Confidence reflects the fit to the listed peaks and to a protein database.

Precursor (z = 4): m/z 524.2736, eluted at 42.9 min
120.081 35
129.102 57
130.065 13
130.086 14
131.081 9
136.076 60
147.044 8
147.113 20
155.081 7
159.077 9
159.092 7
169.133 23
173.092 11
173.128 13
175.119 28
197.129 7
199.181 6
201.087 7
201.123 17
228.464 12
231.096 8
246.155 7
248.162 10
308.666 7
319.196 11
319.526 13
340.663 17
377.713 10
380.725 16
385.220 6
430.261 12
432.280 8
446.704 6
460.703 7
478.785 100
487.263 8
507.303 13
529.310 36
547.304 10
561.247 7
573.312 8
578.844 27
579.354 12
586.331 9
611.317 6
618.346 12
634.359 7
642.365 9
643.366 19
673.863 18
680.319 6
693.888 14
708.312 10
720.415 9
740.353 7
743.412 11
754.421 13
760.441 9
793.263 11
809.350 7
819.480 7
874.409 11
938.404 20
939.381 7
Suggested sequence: AERM[+15.9949]GFTEVTPVTGASLRR
Confidence in the match: 99%
Modified residues: oxidation on M4 | Formula: C88H148N28O29S | Theoretical neutral mass: 2093.0688 Da | Bond coverage: 10 of 18 | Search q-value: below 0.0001 | Source protein: Double-stranded RNA-specific adenosine deaminase (ADAR, P55265) | Protein's organism: Homo sapiens | Observed mass: 2093.065 Da | Stretches of unproven order: A1-E2, R3-G5, T13-R18
Fragment ions:
* 120.081 = immonium F
* 131.081 = int TG-28
* 159.077 = int TG
* 169.133 = int PV-28
* 173.092 = a2
* 173.128 = int VT-28
* 175.119 = y1
* 197.129 = int PV
* 201.087 = b2
* 201.123 = int VT
* 231.096 = int TE
* 319.526 = y9(3+)
* 380.725 = y7(2+)
* 430.261 = y8(2+)
* 460.703 = b8-18(2+)
* 478.785 = y9(2+)
* 529.310 = y10(2+)
* 561.247 = b5
* 578.844 = y11(2+)
* 634.359 = y12-18(2+)
* 642.365 = y6-17
* 643.366 = y12(2+)
* 680.319 = a6
* 693.888 = y13(2+)
* 708.312 = b6
* 743.412 = y7-17
* 760.441 = y7
* 874.409 = b8-64
* 938.404 = b8

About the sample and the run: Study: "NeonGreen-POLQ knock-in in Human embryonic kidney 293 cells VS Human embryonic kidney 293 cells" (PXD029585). Material from Homo sapiens was analysed. Sample details: strain: HEK-293T; material: nuclear extract; extract: mNeonGreen-Trap immunoprecipitation. Cleavage enzyme: trypsin. Data were collected with HCD fragmentation on Orbitrap Exploris 480.